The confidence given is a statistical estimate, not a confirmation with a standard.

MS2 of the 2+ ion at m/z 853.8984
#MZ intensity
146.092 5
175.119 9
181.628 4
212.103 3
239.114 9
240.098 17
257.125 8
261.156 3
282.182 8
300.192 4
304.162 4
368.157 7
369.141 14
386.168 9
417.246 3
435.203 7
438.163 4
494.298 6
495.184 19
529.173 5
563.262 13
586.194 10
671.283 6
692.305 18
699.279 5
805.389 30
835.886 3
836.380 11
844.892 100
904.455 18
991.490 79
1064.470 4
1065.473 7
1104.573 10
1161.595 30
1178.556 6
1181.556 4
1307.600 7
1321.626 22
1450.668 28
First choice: QQEC(cam)GISVLEQMER, 0.99
Mods: carbamidomethylation on C4; Formula: C68H115N21O26S2; Cleavages seen: 12 of 13; Source protein: Evolutionarily conserved signaling intermediate in Toll pathway, mitochondrial (Ecsit, A0A9J7GY04); Location: 157-170; Taxon: Cricetulus griseus
Peak labels:
  175.119 y1+
  239.114 b2-H2O+
  240.098 b2-NH3+
  257.125 b2+
  282.182 int(ISV-H2O)
  300.192 int(ISV)
  304.162 y2+
  368.157 b3-H2O+
  369.141 b3-NH3+
  386.168 b3+
  435.203 y3+
  529.173 b4-NH3+
  563.262 y4+
  586.194 b5-NH3+
  692.305 y5+
  699.279 b6-NH3+
  805.389 y6+
  844.892 prec-H2O++
  904.455 y7+
  991.490 y8+
  1104.573 y9+
  1161.595 y10+
  1321.626 y11+
  1450.668 y12+

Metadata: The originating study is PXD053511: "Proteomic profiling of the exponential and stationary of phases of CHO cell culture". Material from Cricetulus griseus was analysed. Sample details: strain: CHO-K1GS (non-antibody producing); material: cell pellet; medium: CD FortiCHO with 4 mM L-glutamine; treatment: cycloheximide before harvest; dose: 100 µg/ml for 5 min; time: 96 h (exponential phase). The digest was prepared with trypsin. Fragmentation by HCD; spectra measured on Orbitrap Eclipse.